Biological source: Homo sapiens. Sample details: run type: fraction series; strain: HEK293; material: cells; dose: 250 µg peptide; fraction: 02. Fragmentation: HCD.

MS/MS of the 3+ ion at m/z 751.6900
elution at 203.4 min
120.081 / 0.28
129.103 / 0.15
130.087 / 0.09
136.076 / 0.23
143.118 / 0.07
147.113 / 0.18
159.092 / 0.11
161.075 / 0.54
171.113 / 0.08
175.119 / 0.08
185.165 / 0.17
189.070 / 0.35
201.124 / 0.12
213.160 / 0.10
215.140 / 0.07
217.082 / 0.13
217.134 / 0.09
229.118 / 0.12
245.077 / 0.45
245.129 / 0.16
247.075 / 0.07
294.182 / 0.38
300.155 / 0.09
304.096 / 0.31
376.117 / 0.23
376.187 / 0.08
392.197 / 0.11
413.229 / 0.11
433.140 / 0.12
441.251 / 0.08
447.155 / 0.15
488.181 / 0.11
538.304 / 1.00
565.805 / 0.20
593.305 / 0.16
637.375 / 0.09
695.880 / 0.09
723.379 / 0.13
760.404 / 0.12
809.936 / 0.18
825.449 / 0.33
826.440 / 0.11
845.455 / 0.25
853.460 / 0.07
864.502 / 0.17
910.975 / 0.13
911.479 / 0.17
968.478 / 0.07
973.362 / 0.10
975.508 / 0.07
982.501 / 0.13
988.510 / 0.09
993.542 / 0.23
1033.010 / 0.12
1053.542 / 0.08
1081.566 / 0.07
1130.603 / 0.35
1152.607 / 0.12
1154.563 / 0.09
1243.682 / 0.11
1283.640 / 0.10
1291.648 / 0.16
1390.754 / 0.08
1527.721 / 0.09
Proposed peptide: GMDEMAVEFLHELNVPFFK 90%
PTMs: none | Precursor error: -7.3 ppm | Share of listed intensity explained: 73% | Cleavages seen: 16 of 18 | Protein match: N-acetylneuraminate-9-phosphate synthase (NANS, Q9NR45) | Position in protein: 113-131 | Species: Homo sapiens | Measured neutral mass: 2252.048 Da | Stretches of unproven order: G1-M2, L13-N14
Assignments: imm F at 120.081, y1-H2O at 129.103, y1-NH3 at 130.087, internal AV-CO at 143.118, y1 at 147.113, a2 at 161.075, internal AV at 171.113, b2 at 189.070, internal VE-CO at 201.124, internal DE-CO at 217.082, internal PF-CO at 217.134, internal VE at 229.118, internal DE at 245.077, internal PF at 245.129, internal MD at 247.075, y2 at 294.182, internal AVE at 300.155, b3 at 304.096, internal MDE at 376.117, internal VEF at 376.187, internal PFF at 392.197, b4 at 433.140, y3 at 441.251, internal DEMA at 447.155, y4 at 538.304, y9 2+ at 565.805, y5 at 637.375, y11 2+ at 695.880, y12 2+ at 760.404, y13 2+ at 809.936, y14 2+ at 845.455, y7 at 864.502, y15 2+ at 910.975, y15 2+ isotope at 911.479, y8 at 993.542, y17 2+ at 1033.010, y9 at 1130.603, y10 at 1243.682, y11 at 1390.754